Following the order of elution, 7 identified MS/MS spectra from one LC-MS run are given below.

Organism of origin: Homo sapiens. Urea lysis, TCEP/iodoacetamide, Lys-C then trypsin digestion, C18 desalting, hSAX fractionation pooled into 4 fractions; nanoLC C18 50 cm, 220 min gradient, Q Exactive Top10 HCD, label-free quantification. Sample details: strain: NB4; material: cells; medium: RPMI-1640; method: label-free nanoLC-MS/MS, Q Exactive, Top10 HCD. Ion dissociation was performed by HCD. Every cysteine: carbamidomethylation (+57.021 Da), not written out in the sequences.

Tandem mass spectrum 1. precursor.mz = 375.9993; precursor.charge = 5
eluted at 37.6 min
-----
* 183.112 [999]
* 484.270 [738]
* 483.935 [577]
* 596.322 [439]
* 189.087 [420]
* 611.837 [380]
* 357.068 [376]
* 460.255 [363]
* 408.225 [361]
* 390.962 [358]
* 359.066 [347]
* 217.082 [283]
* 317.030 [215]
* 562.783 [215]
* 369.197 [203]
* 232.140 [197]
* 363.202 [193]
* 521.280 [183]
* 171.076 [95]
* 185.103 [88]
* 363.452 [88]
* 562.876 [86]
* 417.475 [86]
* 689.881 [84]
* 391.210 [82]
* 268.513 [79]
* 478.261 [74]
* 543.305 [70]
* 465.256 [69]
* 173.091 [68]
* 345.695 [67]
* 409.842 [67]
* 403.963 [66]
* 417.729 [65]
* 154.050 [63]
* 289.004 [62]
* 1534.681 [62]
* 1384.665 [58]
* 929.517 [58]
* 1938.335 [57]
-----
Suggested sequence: (pyro)-QVSEAGVHRPHVGGIHGR - 90%
PTMs: cyclisation to pyroglutamate on the N-terminus | Protein: E3 ubiquitin-protein ligase UHRF2 (UHRF2, Q96PU4) | Protein positions: 464-481 | Precursor neutral mass: 1874.960 Da
What each peak is:
m/z 183.112: a2
m/z 185.103: y3^2
m/z 189.087: internal-SE-CO
m/z 217.082: internal-SE
m/z 232.140: y2
m/z 369.197: y3
m/z 391.210: internal-PHVG
m/z 408.225: y11^3
m/z 460.255: y13^3
m/z 465.256: y9^2
m/z 483.935: y14^3
m/z 484.270: y14^3 iso1
m/z 543.305: y10^2
m/z 596.322: y6
m/z 611.837: y11^2
m/z 689.881: y13^2

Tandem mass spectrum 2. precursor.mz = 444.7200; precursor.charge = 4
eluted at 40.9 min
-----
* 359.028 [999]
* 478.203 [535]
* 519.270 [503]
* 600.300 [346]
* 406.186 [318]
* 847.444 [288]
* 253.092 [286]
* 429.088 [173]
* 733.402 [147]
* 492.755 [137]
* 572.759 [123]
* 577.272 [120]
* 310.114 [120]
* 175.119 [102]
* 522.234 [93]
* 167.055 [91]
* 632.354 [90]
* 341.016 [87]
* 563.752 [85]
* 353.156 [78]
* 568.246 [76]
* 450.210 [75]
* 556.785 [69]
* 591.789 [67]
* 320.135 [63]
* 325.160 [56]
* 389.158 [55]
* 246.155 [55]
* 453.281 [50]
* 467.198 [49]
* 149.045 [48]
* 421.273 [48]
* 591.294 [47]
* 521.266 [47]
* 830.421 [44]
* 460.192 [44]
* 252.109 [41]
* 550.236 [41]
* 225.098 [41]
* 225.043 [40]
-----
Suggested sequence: DHGPAVSGAHNTIICAR - 99%
PTMs: only the fixed ones | Protein: ATP-citrate synthase (ACLY, P53396) | Protein positions: 899-915 | Precursor neutral mass: 1774.851 Da
What each peak is:
m/z 175.119: y1
m/z 225.098: a2
m/z 246.155: y2
m/z 252.109: internal-HN
m/z 253.092: b2
m/z 310.114: b3
m/z 353.156: internal-HNT
m/z 389.158: b4-H2O
m/z 406.186: y3
m/z 450.210: a5
m/z 460.192: b5-H2O
m/z 478.203: b5
m/z 492.755: y8^2
m/z 519.270: y4
m/z 522.234: b11^2
m/z 556.785: y10^2
m/z 563.752: b12-H2O^2
m/z 572.759: b12^2
m/z 577.272: b6
m/z 591.294: y11-H2O^2
m/z 591.789: y11-NH3^2
m/z 600.300: y11^2
m/z 632.354: y5
m/z 733.402: y6
m/z 830.421: y7-NH3
m/z 847.444: y7

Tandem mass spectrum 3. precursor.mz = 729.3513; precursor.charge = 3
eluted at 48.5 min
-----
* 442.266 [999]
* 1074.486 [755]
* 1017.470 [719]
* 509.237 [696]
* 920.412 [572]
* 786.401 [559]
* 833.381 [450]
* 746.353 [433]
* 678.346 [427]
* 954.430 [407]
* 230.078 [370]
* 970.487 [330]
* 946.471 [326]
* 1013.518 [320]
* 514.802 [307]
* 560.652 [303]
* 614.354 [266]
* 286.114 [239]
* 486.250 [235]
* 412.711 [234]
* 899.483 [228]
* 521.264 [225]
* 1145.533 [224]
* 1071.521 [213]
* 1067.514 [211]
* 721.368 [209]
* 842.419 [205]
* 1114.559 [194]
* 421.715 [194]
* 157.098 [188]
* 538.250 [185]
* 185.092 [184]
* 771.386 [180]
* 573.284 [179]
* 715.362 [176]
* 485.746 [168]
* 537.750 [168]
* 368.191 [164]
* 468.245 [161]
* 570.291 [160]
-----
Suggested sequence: SPLSTPTSAQAAGPSSGSCPPTK - 99%
PTMs: only the fixed ones | Protein: CD320 antigen (CD320, Q9NPF0) | Protein positions: 36-58 | Precursor neutral mass: 2185.032 Da
What each peak is:
m/z 157.098: a2
m/z 185.092: b2
m/z 442.266: y4
m/z 468.245: b5-H2O
m/z 486.250: b5
m/z 509.237: y10^2
m/z 537.750: y11^2
m/z 538.250: y11^2 iso1
m/z 746.353: y7
m/z 771.386: b8
m/z 833.381: y8
m/z 842.419: b9
m/z 920.412: y9
m/z 970.487: b10
m/z 1017.470: y10
m/z 1074.486: y11
m/z 1145.533: y12

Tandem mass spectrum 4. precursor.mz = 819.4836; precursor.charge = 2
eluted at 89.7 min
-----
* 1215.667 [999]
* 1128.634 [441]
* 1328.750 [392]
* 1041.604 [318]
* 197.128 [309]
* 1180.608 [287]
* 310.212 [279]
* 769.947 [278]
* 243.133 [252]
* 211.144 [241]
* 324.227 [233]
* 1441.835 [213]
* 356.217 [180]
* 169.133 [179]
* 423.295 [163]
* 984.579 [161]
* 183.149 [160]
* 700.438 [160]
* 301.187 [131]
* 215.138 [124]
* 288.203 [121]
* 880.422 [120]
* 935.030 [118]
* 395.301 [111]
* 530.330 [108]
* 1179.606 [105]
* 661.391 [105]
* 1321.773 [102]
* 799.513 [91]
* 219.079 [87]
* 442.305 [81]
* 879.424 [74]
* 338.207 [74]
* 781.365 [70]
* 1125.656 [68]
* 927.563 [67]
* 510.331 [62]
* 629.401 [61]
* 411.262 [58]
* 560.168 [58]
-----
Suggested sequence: VPLLSSGGQVAVLELR - 99%
PTMs: none | Protein: Coronin-7 (CORO7, P57737) | Protein positions: 513-528 | Precursor neutral mass: 1636.953 Da
What each peak is:
m/z 169.133: a2
m/z 183.149: internal-PL-CO
m/z 197.128: b2
m/z 211.144: internal-PL
m/z 215.138: internal-LE-CO
m/z 243.133: internal-LE
m/z 288.203: y2
m/z 310.212: b3
m/z 324.227: internal-PLL
m/z 338.207: internal-LEL-H2O
m/z 356.217: internal-LEL
m/z 395.301: a4
m/z 411.262: internal-PLLS
m/z 423.295: b4
m/z 510.331: b5
m/z 530.330: y4
m/z 629.401: y5
m/z 700.438: y6
m/z 769.947: y15^2
m/z 927.563: y8
m/z 984.579: y9
m/z 1041.604: y10
m/z 1128.634: y11
m/z 1215.667: y12
m/z 1328.750: y13
m/z 1441.835: y14

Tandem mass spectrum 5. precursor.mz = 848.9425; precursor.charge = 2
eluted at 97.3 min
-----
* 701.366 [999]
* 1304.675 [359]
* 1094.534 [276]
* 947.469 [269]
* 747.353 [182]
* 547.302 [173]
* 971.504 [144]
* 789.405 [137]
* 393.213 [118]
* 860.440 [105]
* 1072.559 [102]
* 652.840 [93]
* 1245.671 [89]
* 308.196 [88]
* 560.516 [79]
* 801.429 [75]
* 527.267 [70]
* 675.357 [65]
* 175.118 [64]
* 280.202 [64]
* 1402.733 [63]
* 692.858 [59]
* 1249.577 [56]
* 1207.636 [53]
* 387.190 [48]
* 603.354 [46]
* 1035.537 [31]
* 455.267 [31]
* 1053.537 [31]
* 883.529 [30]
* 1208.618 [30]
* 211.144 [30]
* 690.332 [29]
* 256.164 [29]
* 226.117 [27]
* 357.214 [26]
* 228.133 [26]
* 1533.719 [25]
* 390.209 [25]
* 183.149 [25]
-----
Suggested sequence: (pyro)-QALPPLFSLGYHQSR - 99%
PTMs: cyclisation to pyroglutamate on the N-terminus | Protein: Neutral alpha-glucosidase AB (GANAB, Q14697) | Protein positions: 386-400 | Precursor neutral mass: 1695.870 Da
What each peak is:
m/z 175.118: y1
m/z 183.149: internal-LP-CO
m/z 211.144: internal-LP
m/z 308.196: internal-LPP
m/z 390.209: y3
m/z 393.213: b4
m/z 455.267: internal-PPLF
m/z 527.267: y4
m/z 603.354: b6
m/z 652.840: y11^2
m/z 690.332: y5
m/z 692.858: y12-NH3^2
m/z 701.366: y12^2
m/z 747.353: y6
m/z 860.440: y7
m/z 947.469: y8
m/z 1094.534: y9
m/z 1304.675: y11

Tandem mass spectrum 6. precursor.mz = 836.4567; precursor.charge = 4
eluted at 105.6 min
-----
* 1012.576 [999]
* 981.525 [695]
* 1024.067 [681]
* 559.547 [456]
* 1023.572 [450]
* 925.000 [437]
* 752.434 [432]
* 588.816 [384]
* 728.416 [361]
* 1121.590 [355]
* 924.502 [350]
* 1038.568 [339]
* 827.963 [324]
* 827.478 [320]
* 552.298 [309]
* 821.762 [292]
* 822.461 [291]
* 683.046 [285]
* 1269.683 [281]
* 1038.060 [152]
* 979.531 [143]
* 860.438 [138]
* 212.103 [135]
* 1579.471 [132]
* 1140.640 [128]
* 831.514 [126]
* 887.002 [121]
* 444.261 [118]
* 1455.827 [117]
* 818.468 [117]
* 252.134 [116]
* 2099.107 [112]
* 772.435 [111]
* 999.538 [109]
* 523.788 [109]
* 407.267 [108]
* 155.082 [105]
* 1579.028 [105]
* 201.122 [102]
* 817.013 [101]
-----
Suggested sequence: PPLVTPFPNTGFINGFTSPAFKPAASPLTSLR - 90%
PTMs: none | Protein: La-related protein 4B (LARP4B, Q92615) | Protein positions: 373-404 | Precursor neutral mass: 3341.798 Da
What each peak is:
m/z 201.122: internal-VT
m/z 212.103: internal-PN
m/z 407.267: b4
m/z 444.261: internal-PAFK
m/z 728.416: y14^2
m/z 752.434: b7
m/z 822.461: y16^2
m/z 887.002: y17-H2O^2
m/z 924.502: y18^2
m/z 925.000: y18^2 iso1
m/z 979.531: y28^3
m/z 981.525: y19^2
m/z 1012.576: y10
m/z 1038.060: y20^2
m/z 1038.568: y20^2 iso1
m/z 1121.590: b11
m/z 1455.827: y14

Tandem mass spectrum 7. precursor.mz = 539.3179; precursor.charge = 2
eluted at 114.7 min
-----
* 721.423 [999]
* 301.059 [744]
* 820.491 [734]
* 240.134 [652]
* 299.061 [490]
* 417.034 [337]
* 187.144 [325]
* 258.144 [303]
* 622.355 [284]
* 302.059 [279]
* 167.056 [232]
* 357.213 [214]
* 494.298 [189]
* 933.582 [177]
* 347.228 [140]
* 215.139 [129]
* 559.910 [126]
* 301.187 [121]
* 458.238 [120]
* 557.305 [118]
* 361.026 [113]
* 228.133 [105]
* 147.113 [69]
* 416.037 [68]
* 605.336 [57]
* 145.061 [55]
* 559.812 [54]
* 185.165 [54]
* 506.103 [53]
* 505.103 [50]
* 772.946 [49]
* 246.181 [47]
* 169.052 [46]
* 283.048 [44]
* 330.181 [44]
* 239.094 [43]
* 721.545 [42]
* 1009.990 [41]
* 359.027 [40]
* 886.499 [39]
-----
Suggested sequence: (carb)-TLVVQFTVK - 99%
PTMs: carbamylation on the N-terminus | Protein: Calreticulin (CALR, P27797) | Protein positions: 90-98 | Precursor neutral mass: 1076.621 Da
What each peak is:
m/z 145.061: b1
m/z 147.113: y1
m/z 228.133: internal-VQ
m/z 240.134: b2-H2O
m/z 246.181: y2
m/z 258.144: b2
m/z 347.228: y3
m/z 357.213: b3
m/z 494.298: y4
m/z 622.355: y5
m/z 721.423: y6
m/z 820.491: y7
m/z 933.582: y8